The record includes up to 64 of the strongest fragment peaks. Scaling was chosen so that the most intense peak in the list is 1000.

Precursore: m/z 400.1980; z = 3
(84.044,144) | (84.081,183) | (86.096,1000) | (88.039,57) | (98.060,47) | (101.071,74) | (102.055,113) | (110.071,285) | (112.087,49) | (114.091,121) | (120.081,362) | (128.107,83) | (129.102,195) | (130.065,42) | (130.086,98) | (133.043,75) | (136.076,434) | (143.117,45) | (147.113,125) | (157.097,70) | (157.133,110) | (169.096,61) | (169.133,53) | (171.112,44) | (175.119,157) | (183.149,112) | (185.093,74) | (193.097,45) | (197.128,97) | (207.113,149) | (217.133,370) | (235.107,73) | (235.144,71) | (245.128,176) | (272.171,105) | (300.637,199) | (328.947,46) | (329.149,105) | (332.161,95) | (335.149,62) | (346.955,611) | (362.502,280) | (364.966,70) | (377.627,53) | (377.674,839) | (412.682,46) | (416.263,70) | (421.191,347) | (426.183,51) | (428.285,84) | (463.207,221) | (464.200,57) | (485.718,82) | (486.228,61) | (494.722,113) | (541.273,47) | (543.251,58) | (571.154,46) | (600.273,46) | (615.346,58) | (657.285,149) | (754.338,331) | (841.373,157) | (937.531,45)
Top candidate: LPFSPGHQC(+57.02)R
Certainty: confident
Modifications: carbamidomethylation on C9
Precursor mass error: +0.7 ppm
Explained intensity: 64%
Cleavages seen: 9 of 9
Measured neutral mass: 1197.572 Da
Order not fixed by the main ion series: none
Identified fragments: 175.12 (y1), 335.15 (y2), 463.21 (y3), 300.64 (y4^2), 657.29 (y5), 329.15 (y5^2), 754.34 (y6), 377.67 (y6^2), 841.37 (y7), 421.19 (y7^2), 494.72 (y8^2), 543.25 (y9^2), 362.50 (y9^3), 485.72 (y8-H2O^2), 183.15 (a2), 157.10 (internal SP-CO), 185.09 (internal SP), 207.11 (internal FS-CO), 217.13 (internal PF-CO), 235.11 (internal FS), 245.13 (internal PF), 332.16 (internal PFS), 84.04 (immonium Q-NH3), 86.10 (immonium L/I), 101.07 (immonium Q), 110.07 (immonium H), 112.09 (immonium R-NH3), 120.08 (immonium F), 133.04 (immonium C(cam))

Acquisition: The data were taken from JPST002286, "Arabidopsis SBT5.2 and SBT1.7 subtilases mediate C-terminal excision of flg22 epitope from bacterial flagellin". Sample conditions: organism: Arabidopsis thaliana; strain: Columbia; material: native 2D gel piece of submerged culture medium; genotype: wild type; medium: B5 liquid medium with 1% sucrose; extract: in-gel Lys-C/trypsin digest. Proteins were proteolysed with trypsin. The measurements used Q Exactive as the mass spectrometer and HCD for fragmentation.